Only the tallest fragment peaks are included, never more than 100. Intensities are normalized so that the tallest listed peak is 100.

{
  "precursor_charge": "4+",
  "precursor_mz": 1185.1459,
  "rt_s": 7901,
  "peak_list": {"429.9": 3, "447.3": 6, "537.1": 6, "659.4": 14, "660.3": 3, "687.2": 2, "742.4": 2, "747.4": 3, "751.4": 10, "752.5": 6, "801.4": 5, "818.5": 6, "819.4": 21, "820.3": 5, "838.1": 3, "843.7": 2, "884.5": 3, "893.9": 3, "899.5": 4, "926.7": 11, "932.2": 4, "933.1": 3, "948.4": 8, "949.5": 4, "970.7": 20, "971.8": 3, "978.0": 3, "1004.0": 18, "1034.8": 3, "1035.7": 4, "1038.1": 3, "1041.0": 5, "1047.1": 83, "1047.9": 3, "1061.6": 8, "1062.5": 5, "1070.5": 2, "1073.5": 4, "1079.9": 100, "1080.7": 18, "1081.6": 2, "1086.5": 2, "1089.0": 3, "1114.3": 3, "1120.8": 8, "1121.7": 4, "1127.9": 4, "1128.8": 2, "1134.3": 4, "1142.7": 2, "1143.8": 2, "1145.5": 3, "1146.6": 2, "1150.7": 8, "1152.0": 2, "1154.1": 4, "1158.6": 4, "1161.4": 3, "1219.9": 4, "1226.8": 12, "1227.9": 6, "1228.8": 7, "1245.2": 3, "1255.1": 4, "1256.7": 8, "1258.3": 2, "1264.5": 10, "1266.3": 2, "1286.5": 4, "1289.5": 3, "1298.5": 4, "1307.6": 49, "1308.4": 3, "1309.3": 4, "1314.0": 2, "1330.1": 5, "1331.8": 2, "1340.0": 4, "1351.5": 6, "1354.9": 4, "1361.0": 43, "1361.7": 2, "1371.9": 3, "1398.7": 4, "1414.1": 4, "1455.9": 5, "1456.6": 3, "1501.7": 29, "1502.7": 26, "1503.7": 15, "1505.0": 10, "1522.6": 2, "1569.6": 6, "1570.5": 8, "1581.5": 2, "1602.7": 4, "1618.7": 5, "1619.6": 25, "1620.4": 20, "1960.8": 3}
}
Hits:
  [TMT6plex]-VK[TMT6plex]GDVDVSLPK[TMT6plex]LEGDLTGPSVDVEVPDVELEC[Carbamidomethyl]PDAK[TMT6plex] (99%)
Chemical formula: C197[13C]16H350N44[15N]4O69S; Matched intensity: 51%; Cleavages seen: 12 of 35; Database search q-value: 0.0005; Neutral mass: 4736.554 Da; Order not fixed by the main ion series: V1-L9, P10-G14, D15-T17, G18-V23, P26-D27, V28-E29, P33-D34, A35-K36
Peak identities: {"y(2)": 447.3, "y(4)": 659.4, "y(5)": 819.4, "y(6)": 948.4, "y(7)": 1061.6, "y(11)": 1501.7, "y(11) 2+": 751.4, "y(19) 2+": 1142.7, "y(22) 2+": 1307.6, "b(9)": 1371.9, "b(23) 2+": 1505.0, "b(23) 3+": 1004.0, "b(24) 3+": 1047.1, "b(25) 3+": 1079.9, "b(27) 3+": 1150.7, "b(29) 3+": 1226.8, "b(30) 3+": 1264.5, "y(4) iso1": 660.3, "y(5) iso1": 820.3, "y(6) iso1": 949.5, "y(7) iso1": 1062.5, "y(11) iso1": 1502.7}

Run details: The sample comes from Homo sapiens. Experimental condition: fraction: 5. Digestion of the proteins employed trypsin. Recorded with CID fragmentation (instrument: Orbitrap Fusion Lumos). Fragment masses are of low resolution, good to about 0.5 m/z.